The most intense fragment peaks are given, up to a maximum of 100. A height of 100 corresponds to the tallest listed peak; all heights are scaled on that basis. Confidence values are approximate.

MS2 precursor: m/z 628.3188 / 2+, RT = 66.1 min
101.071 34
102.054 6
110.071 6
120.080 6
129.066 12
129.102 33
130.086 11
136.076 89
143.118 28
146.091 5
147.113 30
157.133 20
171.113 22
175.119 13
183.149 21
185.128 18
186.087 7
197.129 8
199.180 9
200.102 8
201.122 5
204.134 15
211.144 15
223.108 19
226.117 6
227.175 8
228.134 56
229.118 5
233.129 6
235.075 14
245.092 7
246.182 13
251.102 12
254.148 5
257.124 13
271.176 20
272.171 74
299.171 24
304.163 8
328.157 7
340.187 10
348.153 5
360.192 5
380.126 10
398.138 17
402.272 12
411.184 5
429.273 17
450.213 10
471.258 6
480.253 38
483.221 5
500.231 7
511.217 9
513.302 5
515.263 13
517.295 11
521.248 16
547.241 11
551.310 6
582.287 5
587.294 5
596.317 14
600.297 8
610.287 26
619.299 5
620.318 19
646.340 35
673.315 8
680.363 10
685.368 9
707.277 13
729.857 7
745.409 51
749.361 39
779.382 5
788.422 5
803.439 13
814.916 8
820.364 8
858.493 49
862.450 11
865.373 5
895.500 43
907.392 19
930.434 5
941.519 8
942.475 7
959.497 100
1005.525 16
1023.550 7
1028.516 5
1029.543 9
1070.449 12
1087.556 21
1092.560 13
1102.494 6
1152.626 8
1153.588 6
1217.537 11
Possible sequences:
1) YSM(+15.99)LVEDGVVK: very high
PTMs: oxidation on M3
Chemical formula: C55H90N12O19S
Theoretical neutral mass: 1254.6166 Da
Mass error: +5.1 ppm
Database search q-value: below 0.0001
What each peak is: 147.113 y(1), 246.182 y(2), 402.272 y(4), 517.295 y(5), 646.340 y(6), 745.409 y(7), 858.493 y(8), 1005.525 y(9), 1092.560 y(10), 251.102 b(2), 398.138 b(3), 511.217 b(4), 610.287 b(5), 129.102 y(1)-H2O, 130.086 y(1)-NH3, 380.126 b(3)-H2O, 223.108 a(2), 596.317 precursor-CH4SO++, 102.054 E immonium, 136.076 Y immonium

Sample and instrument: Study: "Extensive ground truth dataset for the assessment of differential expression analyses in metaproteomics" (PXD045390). FASP (pure cultures, matrix 1) or S-Trap (matrices 2, 3) lysis and tryptic digestion, C18 desalting; peptides mixed at defined ratios; 1 µg on 75 cm C18 nanoLC, 140 min gradient, Orbitrap Exploris 480 DDA top15. Digestion enzyme: trypsin. Spectra were recorded on Orbitrap Exploris 480 using HCD fragmentation.